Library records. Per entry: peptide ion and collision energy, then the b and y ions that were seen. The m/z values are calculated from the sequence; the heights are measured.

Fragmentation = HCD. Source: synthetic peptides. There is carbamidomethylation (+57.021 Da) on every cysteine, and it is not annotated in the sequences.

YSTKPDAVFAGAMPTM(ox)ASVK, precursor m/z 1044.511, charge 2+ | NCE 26
480.2453 <33> b_4
692.3250 <17> b_6
749.3862 <83> y_7
763.3621 <17> b_7
862.4305 <67> b_8
868.9391 <17> y_17²⁺
880.4267 <17> y_8
919.4630 <33> y_18²⁺
962.9790 <17> y_19²⁺
1008.4853 <67> y_10
1009.4989 <50> b_9
1079.5223 <50> y_11
1080.5360 <67> b_10
1208.5946 <17> b_12
1226.5908 <83> y_12
1325.6592 <33> y_13
1339.6351 <50> b_13
1396.6963 <33> y_14
1608.7760 <100> y_16

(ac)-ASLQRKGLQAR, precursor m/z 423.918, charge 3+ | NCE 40
175.1190 <79> y_1
201.0870 <13> b_2
246.1561 <21> y_2
336.7112 <6> y_6²⁺
374.2146 <28> y_3
414.7617 <19> y_7²⁺
448.7693 <4> b_8²⁺
478.7910 <82> y_8²⁺
487.2987 <16> y_4
535.3331 <43> y_9²⁺
544.3202 <75> y_5
548.3171 <4> b_10²⁺
578.8491 <100> y_10²⁺
672.4152 <62> y_6
726.4257 <3> b_6
896.5312 <3> b_8

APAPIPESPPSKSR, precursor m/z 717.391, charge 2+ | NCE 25
169.0972 <13> b_2
175.1190 <2> y_1
240.1343 <12> b_3
262.1510 <2> y_2
337.1870 <8> b_4
450.2711 <38> b_5
492.7591 <62> y_9²⁺
549.3011 <1> y_10²⁺
574.3307 <1> y_5
597.8275 <76> y_11²⁺
633.3461 <27> y_12²⁺
671.3835 <10> y_6
676.3665 <4> b_7
681.8724 <15> y_13²⁺
758.4155 <11> y_7
763.3985 <3> b_8
887.4581 <3> y_8
984.5109 <100> y_9
1097.5950 <3> y_10
1172.6310 <1> b_12
1194.6477 <16> y_11
1265.6848 <11> y_12

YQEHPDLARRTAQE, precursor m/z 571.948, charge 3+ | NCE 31
292.1292 <22> b_2
421.1718 <5> b_3
472.7672 <26> y_8²⁺
558.2307 <5> b_4
578.8071 <47> y_10²⁺
604.3049 <1> y_5
647.3365 <44> y_11²⁺
711.8578 <100> y_12²⁺
770.3104 <5> b_6
775.8871 <23> y_13²⁺

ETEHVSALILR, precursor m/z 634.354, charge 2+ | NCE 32
175.1190 <14> y_1
231.0975 <3> b_2
288.2030 <4> y_2
401.2871 <4> y_3
454.7874 <41> y_8²⁺
497.1991 <17> b_4
514.3712 <6> y_4
519.3087 <7> y_9²⁺
569.8326 <10> y_10²⁺
585.4083 <12> y_5
596.2675 <11> b_5
672.4403 <100> y_6
683.2995 <2> b_6
754.3366 <2> b_7
771.5087 <64> y_7
867.4207 <5> b_8
908.5676 <18> y_8
980.5048 <2> b_9
1037.6102 <7> y_9

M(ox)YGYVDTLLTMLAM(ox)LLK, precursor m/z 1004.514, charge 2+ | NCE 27
147.1128 <15> y_1
260.1969 <12> y_2
311.1060 <89> b_2
368.1275 <59> b_3
373.2809 <14> y_3
520.3163 <27> y_4
531.1908 <91> b_4
591.3535 <40> y_5
630.2592 <62> b_5
745.2861 <26> b_6
835.4780 <36> y_7
846.3339 <11> b_7
936.5257 <90> y_8
959.4179 <30> b_8
1049.6097 <97> y_9
1072.5020 <23> b_9
1162.6938 <37> y_10
1173.5497 <9> b_10
1263.7415 <38> y_11
1378.7684 <100> y_12
1477.8368 <66> y_13
1640.9001 <12> y_14
1697.9216 <20> y_15